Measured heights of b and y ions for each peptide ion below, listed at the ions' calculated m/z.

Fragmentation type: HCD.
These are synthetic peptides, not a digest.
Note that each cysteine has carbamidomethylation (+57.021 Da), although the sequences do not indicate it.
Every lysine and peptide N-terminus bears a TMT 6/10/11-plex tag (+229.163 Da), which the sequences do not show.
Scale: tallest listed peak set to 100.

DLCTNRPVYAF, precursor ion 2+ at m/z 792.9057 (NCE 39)
166.086 21 y1+
237.123 10 y2+
345.197 100 b1+
400.187 5 y3+
458.281 39 b2+
495.255 20 b6++
499.255 2 y4+
543.782 4 b7++
593.316 9 b8++
596.308 8 y5+
618.312 46 b3+
674.848 9 b9++
710.366 6 b10++
719.360 50 b4+
752.409 5 y6+
833.402 17 b5+
866.452 5 y7+
967.500 6 y8+
1127.530 9 y9+
1240.614 30 y10+

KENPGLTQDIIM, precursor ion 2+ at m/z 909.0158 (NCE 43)
150.058 6 y1+
263.142 8 y2+
549.340 70 b6++
587.428 36 b1+
599.863 36 b7++
663.893 14 b8++
716.471 28 b2+
721.406 100 b9++
830.514 70 b3+
927.566 4 b4+
984.588 24 b5+
1097.672 12 b6+
1198.720 4 b7+
1441.805 6 b9+

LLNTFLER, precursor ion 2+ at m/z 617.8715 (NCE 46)
175.119 100 y1+
304.162 10 y2+
343.254 59 b1+
390.206 2 y6++
417.246 7 y3+
456.338 40 b2+
564.314 9 y4+
570.381 69 b3+
665.362 8 y5+
671.429 55 b4+
779.405 9 y6+
818.497 14 b5+
892.489 14 y7+
931.581 2 b6+

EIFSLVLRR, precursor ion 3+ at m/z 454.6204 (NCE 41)
175.119 100 y1+
222.656 7 y3++
272.190 5 y4++
328.732 4 y5++
331.220 25 y2+
359.213 98 b1+
372.248 5 y6++
444.304 39 y3+
445.782 9 y7++
472.297 96 b2+
502.324 14 y8++
543.373 11 y4+
594.371 3 b8++
619.365 53 b3+
656.457 4 y5+
706.397 52 b4+
743.489 8 y6+
819.481 11 b5+
890.557 6 y7+
918.550 4 b6+
1003.641 1 y8+
1031.634 2 b7+

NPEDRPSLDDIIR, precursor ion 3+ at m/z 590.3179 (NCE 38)
175.119 41 y1+
288.203 5 y2+
344.213 36 b1+
401.287 38 y3+
421.222 19 b5++
441.266 2 b2+
464.759 5 y8++
516.314 24 y4+
542.809 25 y9++
569.806 2 b8++
570.308 24 b3+
600.323 24 y10++
627.320 21 b9++
631.341 8 y5+
684.833 100 b10++
685.335 74 b4+
713.370 13 y12++
741.375 20 b11++
744.425 7 y6+
797.917 7 b12++
831.457 12 y7+
928.510 28 y8+